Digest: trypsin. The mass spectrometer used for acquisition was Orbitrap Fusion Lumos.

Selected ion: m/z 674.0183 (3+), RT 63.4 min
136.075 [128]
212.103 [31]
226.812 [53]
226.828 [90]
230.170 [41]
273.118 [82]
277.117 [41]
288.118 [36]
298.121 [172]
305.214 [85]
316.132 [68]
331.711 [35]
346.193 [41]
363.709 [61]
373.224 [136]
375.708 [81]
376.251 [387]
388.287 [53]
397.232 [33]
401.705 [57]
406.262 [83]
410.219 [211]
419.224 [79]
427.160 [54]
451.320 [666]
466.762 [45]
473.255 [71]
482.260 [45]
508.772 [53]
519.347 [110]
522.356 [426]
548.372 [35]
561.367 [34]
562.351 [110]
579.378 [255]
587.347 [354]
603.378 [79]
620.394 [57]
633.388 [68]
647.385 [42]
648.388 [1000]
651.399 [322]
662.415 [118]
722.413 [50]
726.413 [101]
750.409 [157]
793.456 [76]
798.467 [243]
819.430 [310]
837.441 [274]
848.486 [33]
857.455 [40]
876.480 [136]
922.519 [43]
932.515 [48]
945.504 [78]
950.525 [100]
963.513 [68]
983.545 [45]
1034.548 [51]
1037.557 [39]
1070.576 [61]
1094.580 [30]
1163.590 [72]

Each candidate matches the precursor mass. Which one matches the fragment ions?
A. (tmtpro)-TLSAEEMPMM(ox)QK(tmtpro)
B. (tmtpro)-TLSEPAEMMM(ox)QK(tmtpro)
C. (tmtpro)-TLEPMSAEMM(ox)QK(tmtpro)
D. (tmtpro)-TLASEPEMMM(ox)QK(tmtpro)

Candidate C.

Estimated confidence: confident
Identified fragments: 648.388 [b3], 451.320 [y1], 579.378 [y2], 298.121 [int(PMS-H2O)], 876.480 [b5], 662.415 [y3-CH4SO], 519.347 [b2], 562.351 [y2-NH3], 726.413 [y3], 305.214 [intact tag], 406.262 [b1], 945.504 [b6-H2O], 793.456 [y4-CH4SO], 1163.590 [b8], 316.132 [int(PMS)], 963.513 [b6], 363.709 [y3++], 620.394 [a3], 1034.548 [b7], 857.455 [y4], 288.118 [int(SAE)], 331.711 [y3-CH4SO++], 561.367 [y2-H2O], 848.486 [a5]
Another precursor seems to contribute: (tmtpro)-APNYSISGQFEAK(tmtpro), charge 3, m/z 674.04; its peaks: 522.356 [y2], 587.347 [b3], 651.399 [y3], 750.409 [b4], 798.467 [y4], 837.441 [b5], 950.525 [b6], 983.545 [y6], 1037.557 [b7], 1070.576 [y7], 1094.580 [b8]